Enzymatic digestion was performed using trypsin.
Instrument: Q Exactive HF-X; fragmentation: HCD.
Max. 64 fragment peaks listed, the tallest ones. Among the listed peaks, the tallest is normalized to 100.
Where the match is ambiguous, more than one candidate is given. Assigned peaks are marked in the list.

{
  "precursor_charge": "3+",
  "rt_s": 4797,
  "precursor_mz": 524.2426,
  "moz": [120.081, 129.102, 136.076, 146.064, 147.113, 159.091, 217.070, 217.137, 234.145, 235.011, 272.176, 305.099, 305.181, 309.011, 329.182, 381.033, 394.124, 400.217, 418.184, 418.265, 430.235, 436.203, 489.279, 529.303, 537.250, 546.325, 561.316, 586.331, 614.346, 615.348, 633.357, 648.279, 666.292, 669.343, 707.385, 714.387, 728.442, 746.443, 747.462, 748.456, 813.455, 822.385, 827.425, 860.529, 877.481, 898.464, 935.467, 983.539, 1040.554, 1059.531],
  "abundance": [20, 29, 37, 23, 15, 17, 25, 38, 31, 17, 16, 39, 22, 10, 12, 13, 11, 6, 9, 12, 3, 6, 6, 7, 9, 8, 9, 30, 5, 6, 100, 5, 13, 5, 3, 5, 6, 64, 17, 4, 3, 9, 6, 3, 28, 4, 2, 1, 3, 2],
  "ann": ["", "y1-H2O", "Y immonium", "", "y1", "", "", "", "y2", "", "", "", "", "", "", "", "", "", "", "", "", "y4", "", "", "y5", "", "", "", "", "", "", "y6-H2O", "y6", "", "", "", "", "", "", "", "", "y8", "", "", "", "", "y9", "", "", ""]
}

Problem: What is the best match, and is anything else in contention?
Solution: [Acetyl]-SLYDDLGVETSDSK
Assignment confidence: secure, 99%
Other possibilities: -

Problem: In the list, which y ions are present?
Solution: y1, y2, y4, y5, y6, y8 and y9.

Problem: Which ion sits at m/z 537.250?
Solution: m/z: 537.250 | Ion: y5 | Description: the last 5 residues (TSDSK), charge 1+

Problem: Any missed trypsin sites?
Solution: Missed cleavages: none.

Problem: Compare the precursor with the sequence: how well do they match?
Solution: The mass error is +0.9 ppm, as the calculated m/z is 524.2421.